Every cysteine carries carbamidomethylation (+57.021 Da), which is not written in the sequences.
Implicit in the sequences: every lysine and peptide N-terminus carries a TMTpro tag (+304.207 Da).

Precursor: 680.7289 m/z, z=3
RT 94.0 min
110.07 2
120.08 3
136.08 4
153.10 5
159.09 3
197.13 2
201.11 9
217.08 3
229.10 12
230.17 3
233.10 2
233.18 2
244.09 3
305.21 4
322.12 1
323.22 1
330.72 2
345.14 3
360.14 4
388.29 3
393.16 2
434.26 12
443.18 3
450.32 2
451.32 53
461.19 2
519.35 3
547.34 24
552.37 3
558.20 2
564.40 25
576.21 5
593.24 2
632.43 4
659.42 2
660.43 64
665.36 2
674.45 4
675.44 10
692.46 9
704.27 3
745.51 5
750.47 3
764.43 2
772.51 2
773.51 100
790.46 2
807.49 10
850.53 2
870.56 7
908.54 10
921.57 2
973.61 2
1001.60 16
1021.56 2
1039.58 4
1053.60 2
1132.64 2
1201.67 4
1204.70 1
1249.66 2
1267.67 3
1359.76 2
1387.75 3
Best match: EILLPMMTDQLK - almost certain, 99%
PTMs: only the fixed ones
Calculated mass: 2039.1656 Da
Mass error: -0.4 ppm
Intensity explained: 86%
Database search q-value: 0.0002
Neutral mass: 2039.165 Da
Peak labels:
110.07 2 "n/a"
120.08 3 "n/a"
136.08 4 "n/a"
153.10 5 "n/a"
159.09 3 "n/a"
197.13 2 "n/a"
201.11 9 "int(PM-CO)"
217.08 3 "int(TD)"
229.10 12 "int(PM)"
230.17 3 "n/a"
233.10 2 "int(MT)"
233.18 2 "n/a"
244.09 3 "int(DQ)"
305.21 4 "whole tag"
322.12 1 "n/a"
323.22 1 "n/a"
330.72 2 "n/a"
345.14 3 "int(TDQ)"
360.14 4 "int(PMM)"
388.29 3 "n/a"
393.16 2 "n/a"
434.26 12 "b1"
443.18 3 "n/a"
450.32 2 "n/a"
451.32 53 "y1"
461.19 2 "int(PMMT)"
519.35 3 "a2"
547.34 24 "b2"
552.37 3 "n/a"
558.20 2 "n/a"
564.40 25 "y2"
576.21 5 "int(PMMTD)"
593.24 2 "n/a"
632.43 4 "a3"
659.42 2 "n/a"
660.43 64 "b3"
665.36 2 "n/a"
674.45 4 "y3-H2O"
675.44 10 "y3-NH3"
692.46 9 "y3"
704.27 3 "int(PMMTDQ)"
745.51 5 "a4"
750.47 3 "n/a"
764.43 2 "n/a"
772.51 2 "n/a"
773.51 100 "b4"
790.46 2 "y4-NH3"
807.49 10 "y4"
850.53 2 "n/a"
870.56 7 "b5"
908.54 10 "y5"
921.57 2 "n/a"
973.61 2 "a6"
1001.60 16 "b6"
1021.56 2 "y6-H2O"
1039.58 4 "y6"
1053.60 2 "n/a"
1132.64 2 "b7"
1201.67 4 "n/a"
1204.70 1 "n/a"
1249.66 2 "y8-H2O"
1267.67 3 "y8"
1359.76 2 "n/a"
1387.75 3 "n/a"

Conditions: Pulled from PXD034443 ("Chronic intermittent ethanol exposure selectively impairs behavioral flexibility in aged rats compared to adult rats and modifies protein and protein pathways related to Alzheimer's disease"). The sample was obtained from Rattus norvegicus. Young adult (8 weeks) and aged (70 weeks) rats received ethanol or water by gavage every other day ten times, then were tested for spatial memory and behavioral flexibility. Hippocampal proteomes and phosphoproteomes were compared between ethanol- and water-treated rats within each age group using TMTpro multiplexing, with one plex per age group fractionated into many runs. Experimental condition: material: hippocampus; time: aged (70 weeks old at start); tmt mix: ethanol gavage and water gavage rats; fraction: 11. Enzyme: trypsin. Analysis was carried out on Q Exactive HF.